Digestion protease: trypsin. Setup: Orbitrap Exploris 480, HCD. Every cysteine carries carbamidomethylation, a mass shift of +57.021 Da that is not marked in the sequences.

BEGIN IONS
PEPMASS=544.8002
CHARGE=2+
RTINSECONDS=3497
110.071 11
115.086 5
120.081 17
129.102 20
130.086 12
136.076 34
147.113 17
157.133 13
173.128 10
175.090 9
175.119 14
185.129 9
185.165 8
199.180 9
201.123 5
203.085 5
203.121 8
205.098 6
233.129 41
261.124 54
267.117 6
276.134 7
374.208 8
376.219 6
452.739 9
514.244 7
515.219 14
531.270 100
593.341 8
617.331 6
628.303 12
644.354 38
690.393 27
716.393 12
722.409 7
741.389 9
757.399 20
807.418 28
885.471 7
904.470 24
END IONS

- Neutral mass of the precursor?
  The neutral mass is 1087.586 Da, from (m/z − 1.00728) × 2.

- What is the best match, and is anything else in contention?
  LAPYIPQMR
Confidence: 99%

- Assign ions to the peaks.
  imm Y at 136.076; a2 at 157.133; y1 at 175.119; b2 at 185.129; int. PY-CO at 233.129; int. PY at 261.124; int. PYI at 374.208; y7²⁺ at 452.739; y4-NH3 at 514.244; y4 at 531.270; y5 at 644.354; y6 at 807.418; y7 at 904.470

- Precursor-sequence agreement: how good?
  The m/z should be 544.7997 in theory, so the error is +0.9 ppm.

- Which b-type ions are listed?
  b2.

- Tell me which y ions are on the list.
  y1, y4, y5, y6 and y7.

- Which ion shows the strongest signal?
  It is y4 at m/z 531.270: the last 4 residues (PQMR), charge 1+.